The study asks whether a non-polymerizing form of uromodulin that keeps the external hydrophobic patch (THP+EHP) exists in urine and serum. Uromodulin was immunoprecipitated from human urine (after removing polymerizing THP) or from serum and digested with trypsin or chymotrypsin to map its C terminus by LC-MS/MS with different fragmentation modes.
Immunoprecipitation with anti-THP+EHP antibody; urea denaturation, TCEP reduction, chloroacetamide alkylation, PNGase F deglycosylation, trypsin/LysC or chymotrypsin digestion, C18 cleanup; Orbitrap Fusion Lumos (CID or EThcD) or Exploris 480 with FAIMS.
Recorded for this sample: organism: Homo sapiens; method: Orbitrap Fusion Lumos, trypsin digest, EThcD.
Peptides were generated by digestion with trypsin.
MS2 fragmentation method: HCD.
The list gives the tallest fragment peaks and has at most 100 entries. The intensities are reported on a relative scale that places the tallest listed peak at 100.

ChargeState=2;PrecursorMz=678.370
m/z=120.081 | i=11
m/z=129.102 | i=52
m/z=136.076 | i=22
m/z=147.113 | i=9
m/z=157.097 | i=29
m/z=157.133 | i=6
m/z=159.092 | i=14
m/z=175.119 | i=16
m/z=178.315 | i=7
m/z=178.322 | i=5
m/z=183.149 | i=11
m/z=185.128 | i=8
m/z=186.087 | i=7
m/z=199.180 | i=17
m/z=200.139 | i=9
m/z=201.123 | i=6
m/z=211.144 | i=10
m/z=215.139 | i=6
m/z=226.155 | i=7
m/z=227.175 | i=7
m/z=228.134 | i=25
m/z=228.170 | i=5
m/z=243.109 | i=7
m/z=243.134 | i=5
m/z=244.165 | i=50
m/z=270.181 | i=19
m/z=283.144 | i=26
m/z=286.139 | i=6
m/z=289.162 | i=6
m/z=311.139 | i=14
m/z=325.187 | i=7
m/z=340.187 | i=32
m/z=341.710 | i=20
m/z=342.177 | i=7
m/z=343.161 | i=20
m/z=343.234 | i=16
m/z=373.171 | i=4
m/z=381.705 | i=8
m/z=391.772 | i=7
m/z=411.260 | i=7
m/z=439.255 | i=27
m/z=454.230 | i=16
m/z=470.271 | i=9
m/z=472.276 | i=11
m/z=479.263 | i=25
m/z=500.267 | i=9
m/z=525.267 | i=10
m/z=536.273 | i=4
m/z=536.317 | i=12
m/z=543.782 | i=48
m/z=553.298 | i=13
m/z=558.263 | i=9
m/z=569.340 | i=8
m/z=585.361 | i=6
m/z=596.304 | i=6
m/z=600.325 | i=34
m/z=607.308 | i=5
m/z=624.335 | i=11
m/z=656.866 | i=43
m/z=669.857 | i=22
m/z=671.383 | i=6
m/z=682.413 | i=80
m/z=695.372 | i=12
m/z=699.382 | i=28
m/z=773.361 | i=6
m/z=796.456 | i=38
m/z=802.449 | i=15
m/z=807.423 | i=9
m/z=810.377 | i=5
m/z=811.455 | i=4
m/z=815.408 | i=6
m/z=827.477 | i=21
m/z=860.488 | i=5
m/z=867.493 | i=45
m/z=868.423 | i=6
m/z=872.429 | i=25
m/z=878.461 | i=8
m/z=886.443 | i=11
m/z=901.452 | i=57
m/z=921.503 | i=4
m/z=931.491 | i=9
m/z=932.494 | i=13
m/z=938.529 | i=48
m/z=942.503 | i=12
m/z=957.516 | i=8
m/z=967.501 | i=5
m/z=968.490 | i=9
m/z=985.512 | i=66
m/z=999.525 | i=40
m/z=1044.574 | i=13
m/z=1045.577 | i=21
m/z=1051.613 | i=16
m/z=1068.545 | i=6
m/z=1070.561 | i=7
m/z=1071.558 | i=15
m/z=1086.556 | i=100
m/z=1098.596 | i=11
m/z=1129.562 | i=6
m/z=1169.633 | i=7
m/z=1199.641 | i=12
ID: [Carbamyl]-LISGDKYTFIR
Certainty: 80%
Runners-up: none of these [20%]
Neutral mass: 1354.725 Da
Fragment matches: 175.119 = y1+ | 536.317 = y4+ | 699.382 = y5+ | 827.477 = y6+ | 942.503 = y7+ | 999.525 = y8+ | 500.267 = y8++ | 1086.556 = y9+ | 543.782 = y9++ | 1199.641 = y10+ | 600.325 = y10++ | 157.097 = b1+ | 270.181 = b2+ | 1068.545 = b9+ | 129.102 = a1+ | 669.857 = parent-NH3++ | 373.171 = ISGD internal | 525.267 = YTFI internal | 120.081 = immonium F | 136.076 = immonium Y